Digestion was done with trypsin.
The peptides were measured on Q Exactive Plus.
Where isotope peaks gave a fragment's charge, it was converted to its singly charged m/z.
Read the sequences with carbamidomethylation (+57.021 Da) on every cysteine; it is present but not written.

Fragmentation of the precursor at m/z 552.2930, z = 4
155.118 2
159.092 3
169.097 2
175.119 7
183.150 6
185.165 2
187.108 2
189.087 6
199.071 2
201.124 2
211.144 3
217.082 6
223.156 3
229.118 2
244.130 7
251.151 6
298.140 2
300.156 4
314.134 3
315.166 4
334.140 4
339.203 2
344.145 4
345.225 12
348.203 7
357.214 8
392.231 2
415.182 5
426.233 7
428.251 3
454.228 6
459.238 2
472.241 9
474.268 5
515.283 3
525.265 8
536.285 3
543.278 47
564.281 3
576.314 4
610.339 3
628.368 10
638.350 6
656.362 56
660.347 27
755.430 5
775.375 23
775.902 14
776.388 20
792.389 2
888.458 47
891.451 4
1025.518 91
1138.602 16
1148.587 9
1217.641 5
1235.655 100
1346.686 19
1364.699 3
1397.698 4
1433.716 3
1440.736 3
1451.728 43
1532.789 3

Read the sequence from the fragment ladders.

The precursor sits at m/z 552.2930 with charge 4+, so the neutral mass is 2205.143 Da.

y ions, from the C-terminus, starting at water plus a proton (19.018):
y1 175.119: +156.101 = R
y3 345.225: +170.106 = a gap that could be A + V, or G + L/I
y4 474.268: +129.043 = E
y5 660.347: +186.079 = W
y6 775.375: +115.028 = D
y7 888.458: +113.083 = L/I
y8 1025.518: +137.060 = H
y9 1138.602: +113.084 = L/I
y10 1235.655: +97.053 = P
y11 1364.699: +129.044 = E
y12 1451.728: +87.029 = S
The last y ion falls 754.42 short of MH+, which corresponds to a gap that this step does not resolve

Stepping through the b ions from the N-terminus, beginning from a proton (1.007):
b2 244.130: +243.123 = a gap that could be D + K, or R + S
b3 357.214: +113.084 = L/I
b4 472.241: +115.027 = D
b5 543.278: +71.037 = A
b6 656.362: +113.084 = L/I
b7 755.430: +99.068 = V

Combined: <gap 243.123>LDALVSEPLHLDWE<gap 170.106>R. These steps give only the mass of each gap. L is written for L/I.

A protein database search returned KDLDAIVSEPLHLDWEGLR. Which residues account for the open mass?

Gap 243.123 -> KD (243.122)
Gap 170.106 -> GL (170.106)
The whole peptide comes to 2205.143 Da, against 2205.143 measured.

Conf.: 99%
Assignments:
159.092	immonium W
169.097	int(VS-H2O)
175.119	y1
183.150	int(PL-CO)
187.108	int(VS)
189.087	int(SE-CO)
199.071	int(SE-H2O)
201.124	int(DL-CO)
211.144	int(PL)
217.082	int(SE)
223.156	int(LH-CO)
229.118	int(DL)
244.130	b2
251.151	int(LH)
300.156	int(LDA)
314.134	int(SEP)
339.203	b3-H2O
344.145	int(DLD)
345.225	y3
348.203	int(PLH)
357.214	b3
415.182	int(DLDA)
454.228	b4-H2O
472.241	b4
474.268	y4
515.283	a5
525.265	b5-H2O
543.278	b5
576.314	int(PLHLD)
628.368	a6
638.350	b6-H2O
656.362	b6
660.347	y5
755.430	b7
775.375	y6
775.902	y13(2+)
888.458	y7
1025.518	y8
1138.602	y9
1217.641	y10-H2O
1235.655	y10
1346.686	y11-H2O
1364.699	y11
1433.716	y12-H2O
1451.728	y12
1532.789	y13-H2O